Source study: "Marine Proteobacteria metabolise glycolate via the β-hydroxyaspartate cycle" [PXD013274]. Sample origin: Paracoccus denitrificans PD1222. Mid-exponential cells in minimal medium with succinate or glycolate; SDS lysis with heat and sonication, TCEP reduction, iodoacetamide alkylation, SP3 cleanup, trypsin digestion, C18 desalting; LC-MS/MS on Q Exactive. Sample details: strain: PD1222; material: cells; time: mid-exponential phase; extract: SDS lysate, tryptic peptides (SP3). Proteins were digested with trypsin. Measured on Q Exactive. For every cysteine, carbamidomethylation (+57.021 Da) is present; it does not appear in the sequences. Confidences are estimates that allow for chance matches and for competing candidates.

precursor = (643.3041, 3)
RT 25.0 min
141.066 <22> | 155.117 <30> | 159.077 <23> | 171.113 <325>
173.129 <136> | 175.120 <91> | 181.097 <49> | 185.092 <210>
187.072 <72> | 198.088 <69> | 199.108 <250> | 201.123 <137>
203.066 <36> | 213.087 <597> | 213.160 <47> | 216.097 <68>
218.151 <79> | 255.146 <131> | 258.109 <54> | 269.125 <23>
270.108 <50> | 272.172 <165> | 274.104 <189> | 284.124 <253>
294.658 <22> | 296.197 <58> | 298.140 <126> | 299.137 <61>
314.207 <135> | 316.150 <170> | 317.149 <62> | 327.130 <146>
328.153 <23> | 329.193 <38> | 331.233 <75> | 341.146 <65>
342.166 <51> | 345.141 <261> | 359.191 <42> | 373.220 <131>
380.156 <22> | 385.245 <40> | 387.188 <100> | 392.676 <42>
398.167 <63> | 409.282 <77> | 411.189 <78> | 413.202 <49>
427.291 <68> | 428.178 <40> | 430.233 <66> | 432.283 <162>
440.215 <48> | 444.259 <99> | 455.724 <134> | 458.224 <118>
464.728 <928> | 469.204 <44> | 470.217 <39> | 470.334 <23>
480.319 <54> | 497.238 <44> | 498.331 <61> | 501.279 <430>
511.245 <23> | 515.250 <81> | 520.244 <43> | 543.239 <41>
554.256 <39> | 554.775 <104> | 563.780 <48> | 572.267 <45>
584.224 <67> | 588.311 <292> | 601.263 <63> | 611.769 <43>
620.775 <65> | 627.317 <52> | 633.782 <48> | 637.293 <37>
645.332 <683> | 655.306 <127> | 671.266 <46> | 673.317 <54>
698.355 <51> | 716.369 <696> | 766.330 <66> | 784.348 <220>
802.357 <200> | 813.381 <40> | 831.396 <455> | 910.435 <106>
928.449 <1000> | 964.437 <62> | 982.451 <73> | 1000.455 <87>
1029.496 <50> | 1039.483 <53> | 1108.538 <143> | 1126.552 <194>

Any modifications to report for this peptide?
No, none.

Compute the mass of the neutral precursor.
1926.890 Da [(m/z − 1.00728) × 3].

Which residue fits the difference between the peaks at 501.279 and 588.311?
A difference of 87.032 is observed; it matches serine (S), residue mass 87.032.

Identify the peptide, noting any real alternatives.
1) LSDAAGGTEPTPDAGSGATPR	0.99

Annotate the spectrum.
141.066 GT-H2O internal
159.077 GT internal
171.113 PT-CO internal
173.129 a2
175.120 y1
181.097 PT-H2O internal
185.092 PD-CO internal
187.072 DA internal
198.088 GGT-H2O internal
199.108 PT internal
201.123 b2
203.066 SD internal
213.087 PD internal
216.097 GGT internal
255.146 y2-NH3
258.109 DAA internal
272.172 y2
274.104 SDA internal
284.124 PDA internal
294.658 y6++
298.140 b3-H2O
316.150 b3
328.153 TEP internal
341.146 PDAG internal
345.141 SDAA internal
359.191 a4
373.220 y3
387.188 b4
411.189 PTPD internal
428.178 PDAGS internal
430.233 a5
440.215 b5-H2O
444.259 y4
455.724 y10-H2O++
458.224 b5
464.728 y10++
497.238 b6-H2O
501.279 y5
515.250 b6
554.256 b7-H2O
554.775 y12-H2O++
563.780 y12++
572.267 b7
588.311 y6
627.317 y7-H2O
645.332 y7
655.306 b8-H2O
673.317 b8
698.355 y8-H2O
716.369 y8
784.348 b9-H2O
802.357 b9
813.381 y9-H2O
831.396 y9
910.435 y10-H2O
928.449 y10
982.451 b11-H2O
1000.455 b11
1029.496 y11
1108.538 y12-H2O
1126.552 y12

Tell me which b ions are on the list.
b2, b3, b4, b5, b6, b7, b8, b9 and b11.

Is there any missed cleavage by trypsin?
No missed sites.

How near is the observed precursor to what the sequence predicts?
With a calculated m/z of 643.3046, the error comes to -0.7 ppm.

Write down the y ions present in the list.
y1, y2, y3, y4, y5, y6, y7, y8, y9, y10, y11 and y12.